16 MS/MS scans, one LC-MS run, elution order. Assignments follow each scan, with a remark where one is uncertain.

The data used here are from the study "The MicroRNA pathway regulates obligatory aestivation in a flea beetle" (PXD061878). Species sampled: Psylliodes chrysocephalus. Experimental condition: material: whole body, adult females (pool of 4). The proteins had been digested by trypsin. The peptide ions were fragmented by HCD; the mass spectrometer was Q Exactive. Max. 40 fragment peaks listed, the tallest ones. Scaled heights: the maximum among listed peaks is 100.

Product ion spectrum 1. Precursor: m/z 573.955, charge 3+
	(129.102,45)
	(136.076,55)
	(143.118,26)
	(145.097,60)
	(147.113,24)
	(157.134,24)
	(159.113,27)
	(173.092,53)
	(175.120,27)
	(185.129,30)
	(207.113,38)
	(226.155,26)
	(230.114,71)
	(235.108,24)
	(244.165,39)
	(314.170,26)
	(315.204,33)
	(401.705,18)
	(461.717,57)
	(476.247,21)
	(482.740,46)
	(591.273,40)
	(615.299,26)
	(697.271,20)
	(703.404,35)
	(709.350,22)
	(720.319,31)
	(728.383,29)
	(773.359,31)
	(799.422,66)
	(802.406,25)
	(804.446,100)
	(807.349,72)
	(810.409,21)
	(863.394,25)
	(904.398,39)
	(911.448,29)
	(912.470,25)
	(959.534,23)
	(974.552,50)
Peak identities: y7 = 807.349, y4-NH3++ = 230.114, b7 = 799.422, y1-H2O = 129.102, y5 = 591.273, y6 = 720.319, b6 = 728.383, b5 = 615.299, y1 = 147.113, y4 = 476.247
Proposed peptide: KLEEDLALSEDSNQK selected as M+1
Confidence: 0.99
Theoretical neutral mass: 1717.8370 Da
Share of listed intensity explained: 29%
Cleavages seen: 8 of 14
Source protein: Myosin heavy chain, non-muscle (PSYICH_LOCUS2261, A0A9P0CKH4)
Measured neutral mass: 1718.843 Da (M+1 peak)

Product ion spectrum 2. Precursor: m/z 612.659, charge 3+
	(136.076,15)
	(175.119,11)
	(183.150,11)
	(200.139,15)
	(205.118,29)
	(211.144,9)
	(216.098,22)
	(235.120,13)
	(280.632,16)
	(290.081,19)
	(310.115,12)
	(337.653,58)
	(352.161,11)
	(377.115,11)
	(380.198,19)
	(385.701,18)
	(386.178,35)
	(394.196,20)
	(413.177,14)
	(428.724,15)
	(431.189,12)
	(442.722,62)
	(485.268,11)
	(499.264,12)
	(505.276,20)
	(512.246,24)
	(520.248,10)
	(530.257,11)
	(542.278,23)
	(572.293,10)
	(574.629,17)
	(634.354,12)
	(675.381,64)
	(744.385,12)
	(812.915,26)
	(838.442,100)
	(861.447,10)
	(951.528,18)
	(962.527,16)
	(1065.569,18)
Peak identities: y7 = 838.442, y6 = 675.381, b8++ = 442.722, y14++ = 812.915, y14+++ = 542.278, y4 = 505.276, y8 = 951.528, y9 = 1065.569, b7++ = 385.701, y15+++ = 574.629, immonium Y = 136.076, PH internal = 235.120, b9++ = 499.264, y13++ = 744.385, HGD internal = 310.115, y1 = 175.119, a2 = 183.150, y15++ = 861.447, b5 = 520.248, b2 = 211.144
Proposed peptide: IPHGDIHNIYGLTQTR selected as M+1
Confidence: 0.99
Theoretical neutral mass: 1833.9486 Da
Share of listed intensity explained: 56%
Cleavages seen: 10 of 15
Source protein: Glucosidase II subunit alpha (PSYICH_LOCUS11686, A0A9P0D693)
Measured neutral mass: 1834.955 Da (M+1 peak)

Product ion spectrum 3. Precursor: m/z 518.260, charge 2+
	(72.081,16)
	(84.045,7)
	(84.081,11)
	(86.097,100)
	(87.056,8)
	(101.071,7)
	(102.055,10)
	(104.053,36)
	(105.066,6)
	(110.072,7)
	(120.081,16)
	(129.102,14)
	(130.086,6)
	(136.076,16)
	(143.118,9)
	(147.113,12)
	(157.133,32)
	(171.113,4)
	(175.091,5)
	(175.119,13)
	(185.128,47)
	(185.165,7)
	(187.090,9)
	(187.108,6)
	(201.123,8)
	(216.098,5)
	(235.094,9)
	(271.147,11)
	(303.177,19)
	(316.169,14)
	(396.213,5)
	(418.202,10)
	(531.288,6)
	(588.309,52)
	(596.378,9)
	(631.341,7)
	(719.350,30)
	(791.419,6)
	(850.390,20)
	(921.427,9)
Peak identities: immonium L/I = 86.097, y6 = 588.309, b2 = 185.128, immonium M = 104.053, a2 = 157.133, y7 = 719.350, y8 = 850.390, y3 = 303.177, b3 = 316.169, y1 = 175.119, y4 = 418.202, GL-CO internal = 143.118, y9 = 921.427, y5 = 531.288, GL internal = 171.113
Proposed peptide: LAMMGLDAGR selected as M+1
Confidence: 0.99
Theoretical neutral mass: 1033.5049 Da
Share of listed intensity explained: 64%
Cleavages seen: 8 of 9
Source protein: Short-chain specific acyl-CoA dehydrogenase, mitochondrial (PSYICH_LOCUS10428, A0A9P0GGQ0)
Measured neutral mass: 1034.505 Da (M+1 peak)

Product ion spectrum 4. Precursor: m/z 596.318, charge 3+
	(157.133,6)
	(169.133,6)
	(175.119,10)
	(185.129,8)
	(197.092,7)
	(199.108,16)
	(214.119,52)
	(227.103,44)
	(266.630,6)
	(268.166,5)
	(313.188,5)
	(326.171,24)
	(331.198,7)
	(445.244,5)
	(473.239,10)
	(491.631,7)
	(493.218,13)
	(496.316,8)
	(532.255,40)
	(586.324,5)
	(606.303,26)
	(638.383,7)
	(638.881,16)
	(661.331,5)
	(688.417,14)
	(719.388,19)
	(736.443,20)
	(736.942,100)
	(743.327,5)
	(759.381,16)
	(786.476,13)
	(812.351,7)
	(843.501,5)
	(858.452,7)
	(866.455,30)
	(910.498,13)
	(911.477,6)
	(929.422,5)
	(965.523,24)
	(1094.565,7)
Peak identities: y8 = 910.498, b2 = 185.129, b8-H2O = 858.452, a2 = 157.133
Proposed peptide: IALESNFTPSELHSLK selected as M+1
Confidence: 0.45
Next best: other (prob. 0.55)
Measured neutral mass: 1785.932 Da (M+1 peak)

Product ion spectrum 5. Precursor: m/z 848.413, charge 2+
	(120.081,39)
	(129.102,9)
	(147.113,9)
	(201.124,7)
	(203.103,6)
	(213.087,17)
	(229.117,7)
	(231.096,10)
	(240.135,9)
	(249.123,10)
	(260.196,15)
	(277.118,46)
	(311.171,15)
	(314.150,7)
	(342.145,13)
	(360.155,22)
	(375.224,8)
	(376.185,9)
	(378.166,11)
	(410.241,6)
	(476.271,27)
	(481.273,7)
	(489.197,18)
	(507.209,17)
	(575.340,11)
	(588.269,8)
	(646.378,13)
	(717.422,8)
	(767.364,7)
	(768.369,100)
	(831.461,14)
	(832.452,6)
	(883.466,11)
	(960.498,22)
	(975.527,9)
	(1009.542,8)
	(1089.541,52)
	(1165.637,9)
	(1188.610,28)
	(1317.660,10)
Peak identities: y10 = 1089.541, FE internal = 277.118, immonium F = 120.081, y11 = 1188.610, y4 = 476.271, b3-H2O = 360.155, y9 = 960.498, b4-H2O = 489.197, b2-H2O = 213.087, b4 = 507.209, y2 = 260.196, y8 = 831.461, y6 = 646.378, b3 = 378.166, y5 = 575.340, TF internal = 249.123, b2 = 231.096, y12 = 1317.660, y1-H2O = 129.102, y1 = 147.113, FEV internal = 376.185, y3 = 375.224, b5-H2O = 588.269, VT internal = 201.124, EV internal = 229.117, a2 = 203.103
Proposed peptide: ETFEVEENAAVTDLK selected as M+1
Confidence: 0.99
Theoretical neutral mass: 1693.8047 Da
Share of listed intensity explained: 68%
Cleavages seen: 12 of 14
Source protein: Ubiquilin-like protein (PSYICH_LOCUS10759, A0A9P0GEU7)
Measured neutral mass: 1694.811 Da (M+1 peak)

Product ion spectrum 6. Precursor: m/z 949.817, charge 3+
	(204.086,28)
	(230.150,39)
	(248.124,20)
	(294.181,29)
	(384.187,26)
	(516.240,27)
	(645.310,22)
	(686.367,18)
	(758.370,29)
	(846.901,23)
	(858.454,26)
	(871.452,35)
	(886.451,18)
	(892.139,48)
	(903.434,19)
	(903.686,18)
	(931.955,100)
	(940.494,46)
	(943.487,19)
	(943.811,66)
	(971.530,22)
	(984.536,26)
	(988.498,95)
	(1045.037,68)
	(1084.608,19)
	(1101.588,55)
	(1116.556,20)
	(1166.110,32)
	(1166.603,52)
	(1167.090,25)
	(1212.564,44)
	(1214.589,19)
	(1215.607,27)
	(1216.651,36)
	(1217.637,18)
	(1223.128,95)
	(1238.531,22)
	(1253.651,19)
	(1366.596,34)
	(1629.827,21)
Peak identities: y16++ = 931.955, y21++ = 1223.128, y17++ = 988.498, y18++ = 1045.037, precursor-NH3+++ = 943.811, y19++ = 1101.588, y20++ isotope = 1166.603, TK internal = 230.150, b8 = 871.452, y11 = 1366.596, y20++ = 1166.110, b7 = 758.370, b5 = 516.240, b4-H2O = 384.187, b9 = 984.536, y22+++ = 858.454, y14++ = 846.901, y10 = 1238.531, y15++ = 903.434, precursor-H2O+++ = 943.487
Proposed peptide: GDTKNELLLGLNLVQNDEERNNGYK selected as M+1
Confidence: 0.90
Theoretical neutral mass: 2845.4206 Da
Share of listed intensity explained: 63%
Cleavages seen: 11 of 24
Source protein: Serpin domain-containing protein (PSYICH_LOCUS5996, A0A9P0CN97)
Measured neutral mass: 2846.429 Da (M+1 peak)

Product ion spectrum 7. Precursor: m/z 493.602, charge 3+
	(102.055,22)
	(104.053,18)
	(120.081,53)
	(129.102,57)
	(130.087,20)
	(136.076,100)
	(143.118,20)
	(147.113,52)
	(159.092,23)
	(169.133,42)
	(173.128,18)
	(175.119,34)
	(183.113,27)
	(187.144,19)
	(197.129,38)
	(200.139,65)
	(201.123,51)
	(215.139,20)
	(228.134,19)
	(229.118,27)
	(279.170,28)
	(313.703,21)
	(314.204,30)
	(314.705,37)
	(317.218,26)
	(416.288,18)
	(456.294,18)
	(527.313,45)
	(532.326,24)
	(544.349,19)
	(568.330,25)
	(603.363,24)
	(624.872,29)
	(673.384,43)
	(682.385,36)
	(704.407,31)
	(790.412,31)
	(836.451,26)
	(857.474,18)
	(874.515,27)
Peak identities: immonium Y = 136.076, y1-H2O = 129.102, y1 = 147.113, b2 = 201.123, y5-NH3 = 527.313, y6 = 673.384, b3 = 314.204, b2-H2O = 183.113, y7 = 836.451, y3 = 317.218, immonium E = 102.055, y1-NH3 = 130.087, y5 = 544.349, y4 = 416.288, a2 = 173.128
Proposed peptide: ISLQEAYEQVGIK selected as M+1
Confidence: 0.99
Theoretical neutral mass: 1476.7824 Da
Share of listed intensity explained: 43%
Cleavages seen: 8 of 12
Source protein: Glucose-methanol-choline oxidoreductase N-terminal domain-containing protein (PSYICH_LOCUS8625, A0A9P0GEE4)
Measured neutral mass: 1477.784 Da (M+1 peak)

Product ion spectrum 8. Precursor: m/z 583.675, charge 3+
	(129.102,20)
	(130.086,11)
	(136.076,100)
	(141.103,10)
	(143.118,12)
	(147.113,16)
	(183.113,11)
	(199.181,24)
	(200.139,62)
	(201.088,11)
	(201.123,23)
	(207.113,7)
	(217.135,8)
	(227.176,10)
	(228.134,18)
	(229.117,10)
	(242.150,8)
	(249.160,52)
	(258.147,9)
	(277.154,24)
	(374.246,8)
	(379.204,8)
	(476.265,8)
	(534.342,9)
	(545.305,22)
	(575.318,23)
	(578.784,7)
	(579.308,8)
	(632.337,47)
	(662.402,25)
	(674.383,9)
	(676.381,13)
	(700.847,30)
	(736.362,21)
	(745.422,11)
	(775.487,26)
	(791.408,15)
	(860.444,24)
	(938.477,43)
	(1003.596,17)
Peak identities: y6 = 632.337, b7 = 775.487, b6 = 662.402, y8 = 860.444, y5 = 545.305, y1-H2O = 129.102, b9 = 1003.596, y1 = 147.113, a2 = 143.118, y7 = 745.422, y1-NH3 = 130.086, b5 = 534.342, LSG internal = 258.147
Proposed peptide: GLIHLQLLDLSGNNIK selected as M+1
Confidence: 0.99
Theoretical neutral mass: 1746.9992 Da
Share of listed intensity explained: 30%
Cleavages seen: 8 of 15
Source protein: LRRCT domain-containing protein (PSYICH_LOCUS9822, A0A9P0D036)
Measured neutral mass: 1748.003 Da (M+1 peak)

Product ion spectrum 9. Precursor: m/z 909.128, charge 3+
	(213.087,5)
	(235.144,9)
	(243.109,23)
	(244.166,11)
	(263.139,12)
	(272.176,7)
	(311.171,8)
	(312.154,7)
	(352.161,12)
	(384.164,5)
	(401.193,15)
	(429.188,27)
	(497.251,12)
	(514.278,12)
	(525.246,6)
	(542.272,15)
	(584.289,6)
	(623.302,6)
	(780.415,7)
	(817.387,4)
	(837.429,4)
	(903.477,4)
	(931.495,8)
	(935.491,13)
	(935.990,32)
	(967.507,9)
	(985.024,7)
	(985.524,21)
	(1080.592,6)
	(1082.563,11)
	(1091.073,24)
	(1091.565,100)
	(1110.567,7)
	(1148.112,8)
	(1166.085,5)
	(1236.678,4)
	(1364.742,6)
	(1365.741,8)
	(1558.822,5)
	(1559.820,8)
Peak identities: no assignments
Proposed peptide: unidentified
Measured neutral mass: 2724.362 Da

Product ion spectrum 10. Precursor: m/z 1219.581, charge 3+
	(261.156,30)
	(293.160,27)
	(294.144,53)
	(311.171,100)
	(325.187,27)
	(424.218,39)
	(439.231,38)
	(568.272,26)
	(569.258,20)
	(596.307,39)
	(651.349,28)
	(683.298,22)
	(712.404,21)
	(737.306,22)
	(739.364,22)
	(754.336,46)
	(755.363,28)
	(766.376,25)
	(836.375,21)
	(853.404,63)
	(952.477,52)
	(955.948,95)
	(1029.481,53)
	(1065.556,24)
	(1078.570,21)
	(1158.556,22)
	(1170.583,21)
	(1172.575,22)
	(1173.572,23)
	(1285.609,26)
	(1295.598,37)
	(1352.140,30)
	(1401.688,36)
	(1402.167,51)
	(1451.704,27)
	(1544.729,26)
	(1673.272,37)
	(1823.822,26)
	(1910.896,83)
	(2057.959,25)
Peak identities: b3 = 311.171, y16++ = 955.948, y16 = 1910.896, b8 = 853.404, b3-NH3 = 294.144, y17++ = 1029.481, b9 = 952.477, b7 = 754.336, y3 = 424.218, b4 = 439.231, y23++ = 1295.598, y25++ = 1401.688, y24++ = 1352.140, y2 = 261.156, y5 = 651.349, PVQ internal = 325.187, b3-H2O = 293.160, y10 = 1285.609, b5 = 568.272, y6 = 766.376, y17 = 2057.959, b10 = 1065.556, b6 = 683.298, b7-NH3 = 737.306, y9 = 1170.583, b8-NH3 = 836.375, PVQED internal = 569.258
Proposed peptide: NPVQEDAVVISGMSGIFPNSNNVDEFKDNLYNK selected as M+2
Confidence: 0.99
Theoretical neutral mass: 3653.7308 Da
Share of listed intensity explained: 75%
Cleavages seen: 16 of 32
Source protein: Uncharacterized protein (PSYICH_LOCUS4384, A0A9P0CR35)
Measured neutral mass: 3655.721 Da (M+2 peak)

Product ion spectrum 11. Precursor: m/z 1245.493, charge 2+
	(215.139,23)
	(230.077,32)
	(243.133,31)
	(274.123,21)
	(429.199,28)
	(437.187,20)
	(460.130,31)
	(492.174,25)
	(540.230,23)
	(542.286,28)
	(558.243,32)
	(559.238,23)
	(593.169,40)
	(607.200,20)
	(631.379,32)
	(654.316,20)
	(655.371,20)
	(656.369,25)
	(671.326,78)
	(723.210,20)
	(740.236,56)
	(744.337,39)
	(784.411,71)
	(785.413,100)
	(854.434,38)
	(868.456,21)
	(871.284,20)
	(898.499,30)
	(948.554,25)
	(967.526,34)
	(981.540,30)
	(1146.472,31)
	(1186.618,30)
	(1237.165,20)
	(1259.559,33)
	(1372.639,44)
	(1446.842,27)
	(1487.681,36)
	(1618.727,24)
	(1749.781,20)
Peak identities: y6 = 740.236, b12 = 1372.639, y5 = 593.169, b13++ = 744.337, b13 = 1487.681, b11 = 1259.559, b2 = 243.133, b10 = 1146.472, NDDD internal = 460.130, b4 = 429.199, FNDD internal = 492.174, b14 = 1618.727, a2 = 215.139, b5-NH3 = 540.230, y7 = 871.284, b15 = 1749.781, y6-NH3 = 723.210
Proposed peptide: LEGEQC[Carbamidomethyl]DKADLIDMMFNDDDD selected as M+1
Confidence: 0.90
Theoretical neutral mass: 2487.9716 Da
Share of listed intensity explained: 40%
Cleavages seen: 9 of 20
Source protein: Thioredoxin domain-containing protein 17 (PSYICH_LOCUS2446, A0A9P0G9C1)
Measured neutral mass: 2488.971 Da (M+1 peak)

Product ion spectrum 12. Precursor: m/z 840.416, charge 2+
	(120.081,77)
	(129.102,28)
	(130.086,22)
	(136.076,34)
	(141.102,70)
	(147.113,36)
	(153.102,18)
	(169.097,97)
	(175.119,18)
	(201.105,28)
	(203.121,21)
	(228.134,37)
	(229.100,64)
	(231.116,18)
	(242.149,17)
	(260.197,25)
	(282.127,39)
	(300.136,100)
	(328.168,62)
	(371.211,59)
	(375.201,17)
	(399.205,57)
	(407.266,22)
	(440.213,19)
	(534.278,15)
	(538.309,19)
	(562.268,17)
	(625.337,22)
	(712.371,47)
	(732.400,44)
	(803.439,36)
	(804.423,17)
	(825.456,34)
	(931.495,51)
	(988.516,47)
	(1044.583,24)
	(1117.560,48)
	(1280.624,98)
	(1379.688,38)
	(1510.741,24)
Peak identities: b3 = 300.136, y10 = 1280.624, b2 = 169.097, immonium F = 120.081, a2 = 141.102, PM internal = 229.100, PMV internal = 328.168, a4 = 371.211, b4 = 399.205, y9 = 1117.560, y6 = 712.371, y8 = 988.516, b3-H2O = 282.127, y11 = 1379.688, y1 = 147.113, immonium Y = 136.076, y7 = 825.456, y1-H2O = 129.102, PM-CO internal = 201.105, y2 = 260.197, y12 = 1510.741, y5 = 625.337, y3 = 407.266, y1-NH3 = 130.086, MV-CO internal = 203.121, y4 = 538.309, MV internal = 231.116, b5 = 562.268, a5 = 534.278
Proposed peptide: APMVYEYLSSMFIK selected as M+1
Confidence: 0.99
Theoretical neutral mass: 1677.8146 Da
Share of listed intensity explained: 81%
Cleavages seen: 12 of 13
Source protein: Uncharacterized protein (PSYICH_LOCUS12585, A0A9P0D552)
Measured neutral mass: 1678.817 Da (M+1 peak)

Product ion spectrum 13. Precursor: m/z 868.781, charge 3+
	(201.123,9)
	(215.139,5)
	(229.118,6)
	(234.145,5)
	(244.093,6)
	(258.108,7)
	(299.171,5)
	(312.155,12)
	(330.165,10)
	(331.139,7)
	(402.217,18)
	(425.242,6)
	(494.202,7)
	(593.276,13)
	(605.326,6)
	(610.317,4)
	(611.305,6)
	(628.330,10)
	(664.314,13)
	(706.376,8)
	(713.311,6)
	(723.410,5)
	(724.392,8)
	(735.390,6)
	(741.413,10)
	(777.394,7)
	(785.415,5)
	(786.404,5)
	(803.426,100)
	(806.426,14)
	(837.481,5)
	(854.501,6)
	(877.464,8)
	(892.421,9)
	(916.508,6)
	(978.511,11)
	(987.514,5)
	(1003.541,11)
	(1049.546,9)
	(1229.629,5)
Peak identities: y8 = 803.426, y8++ = 402.217, b3-H2O = 312.155, y10 = 1003.541, b7 = 741.413, b3 = 330.165, b6 = 628.330, a2 = 201.123, y7 = 706.376, b7-NH3 = 724.392, y9 = 916.508, b4-H2O = 425.242, y6 = 605.326, b2 = 229.118, b8 = 854.501, b6-NH3 = 611.305, y8-NH3 = 786.404, y2 = 234.145, b7-H2O = 723.410, y8-H2O = 785.415, LNA internal = 299.171, LT internal = 215.139, b6-H2O = 610.317
Proposed peptide: DLTLNALISLGGSDTESIPTTNGVSK selected as M+1
Confidence: 0.90
Theoretical neutral mass: 2602.3338 Da
Share of listed intensity explained: 66%
Cleavages seen: 11 of 25
Source protein: Fatty acid synthase (PSYICH_LOCUS3221, A0A9P0G9W7)
Measured neutral mass: 2603.321 Da (M+1 peak)

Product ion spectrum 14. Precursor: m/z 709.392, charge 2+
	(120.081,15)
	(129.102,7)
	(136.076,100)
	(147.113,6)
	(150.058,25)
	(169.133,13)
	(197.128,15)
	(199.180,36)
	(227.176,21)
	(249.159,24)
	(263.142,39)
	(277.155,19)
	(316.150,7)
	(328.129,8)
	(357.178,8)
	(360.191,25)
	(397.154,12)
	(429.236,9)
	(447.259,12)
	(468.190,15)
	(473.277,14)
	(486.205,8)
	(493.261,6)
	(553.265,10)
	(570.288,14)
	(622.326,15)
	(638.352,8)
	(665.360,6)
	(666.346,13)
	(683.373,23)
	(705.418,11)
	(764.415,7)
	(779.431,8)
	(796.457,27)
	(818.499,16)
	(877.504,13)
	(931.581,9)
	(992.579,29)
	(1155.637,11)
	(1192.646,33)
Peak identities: immonium Y = 136.076, y2 = 263.142, IL-CO internal = 199.180, b10 = 992.579, b8 = 796.457, y1 = 150.058, PVY internal = 360.191, YL-CO internal = 249.159, b7 = 683.373, IL internal = 227.176, YL internal = 277.155, PV internal = 197.128, y5 = 622.326, LPVY internal = 473.277, b6 = 570.288, PV-CO internal = 169.133, b7-NH3 = 666.346, b11 = 1155.637, b6-NH3 = 553.265, NEI internal = 357.178, b8-NH3 = 779.431, b7-H2O = 665.360
Proposed peptide: IGGVNEILPVYLM
Confidence: 0.99
Theoretical neutral mass: 1416.7687 Da
Share of listed intensity explained: 71%
Cleavages seen: 6 of 12
Source protein: Mitochondrial enolase superfamily member 1 (PSYICH_LOCUS1405, A0A9P0G2T3)
Measured neutral mass: 1416.769 Da

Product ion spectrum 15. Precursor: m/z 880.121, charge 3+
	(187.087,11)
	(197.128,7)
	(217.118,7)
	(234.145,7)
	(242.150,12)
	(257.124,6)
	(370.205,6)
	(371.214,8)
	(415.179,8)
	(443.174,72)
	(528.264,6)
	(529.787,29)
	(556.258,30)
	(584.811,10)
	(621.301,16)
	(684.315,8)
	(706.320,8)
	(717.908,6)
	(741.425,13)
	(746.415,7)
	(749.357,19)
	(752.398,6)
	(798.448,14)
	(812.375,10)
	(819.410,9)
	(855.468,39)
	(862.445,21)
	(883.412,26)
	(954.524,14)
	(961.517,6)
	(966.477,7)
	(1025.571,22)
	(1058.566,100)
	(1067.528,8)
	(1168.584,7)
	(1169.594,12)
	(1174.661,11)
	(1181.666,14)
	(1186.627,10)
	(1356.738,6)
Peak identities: y9 = 1058.566, b3 = 443.174, b4 = 556.258, y9++ = 529.787, b7 = 883.412, y7 = 862.445, y6 = 749.357, y5 = 621.301, LQ internal = 242.150, y10-NH3 = 1169.594, y10 = 1186.627, b6 = 812.375, y10-H2O++ = 584.811, a3 = 415.179, b9 = 1067.528, b5 = 684.315, y2 = 234.145, PV internal = 197.128, y2-NH3 = 217.118, y8 = 961.517, y12 = 1356.738, QQ internal = 257.124, a4 = 528.264, LQQ internal = 370.205
Proposed peptide: C[Pyro-carbamidomethyl]LWLQQAALNTGLQPVIQC[Carbamidomethyl]VQSK
Confidence: 0.70
Next best: other (prob. 0.30)
Measured neutral mass: 2637.341 Da

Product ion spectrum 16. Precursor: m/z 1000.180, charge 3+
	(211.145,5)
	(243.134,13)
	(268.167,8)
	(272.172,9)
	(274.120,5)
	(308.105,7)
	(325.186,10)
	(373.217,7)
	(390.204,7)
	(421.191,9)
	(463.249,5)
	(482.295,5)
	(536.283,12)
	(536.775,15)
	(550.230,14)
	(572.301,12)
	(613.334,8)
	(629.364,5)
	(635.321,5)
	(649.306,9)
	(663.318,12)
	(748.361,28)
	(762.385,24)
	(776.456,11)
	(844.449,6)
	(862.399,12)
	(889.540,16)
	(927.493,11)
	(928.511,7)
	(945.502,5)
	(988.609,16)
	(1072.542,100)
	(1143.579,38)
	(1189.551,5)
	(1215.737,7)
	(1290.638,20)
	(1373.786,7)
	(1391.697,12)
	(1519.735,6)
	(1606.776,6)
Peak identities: y9 = 1072.542, y10 = 1143.579, y6 = 748.361, b6 = 762.385, y11 = 1290.638, y9++ = 536.775, b4 = 550.230, b2 = 243.134, y4 = 536.283, y7 = 862.399, b5 = 663.318, y10++ = 572.301, y12 = 1391.697, PLN internal = 325.186, FC[Carbamidomethyl]I internal = 421.191, y2 = 272.172, PVA internal = 268.167, b3 = 390.204, FC[Carbamidomethyl] internal = 308.105, y3 = 373.217, y15 = 1606.776, y14 = 1519.735, a5 = 635.321, PVATL internal = 482.295, C[Carbamidomethyl]I internal = 274.120, PVATLF internal = 629.364, PL internal = 211.145
Proposed peptide: LEFC[Carbamidomethyl]IVPVATLFSGATFAPLNPDYTPR selected as M+2
Confidence: 0.99
Theoretical neutral mass: 2995.5154 Da
Share of listed intensity explained: 78%
Cleavages seen: 16 of 26
Source protein: Firefly luciferase (PSYICH_LOCUS8292, A0A9P0CWL5)
Measured neutral mass: 2997.518 Da (M+2 peak)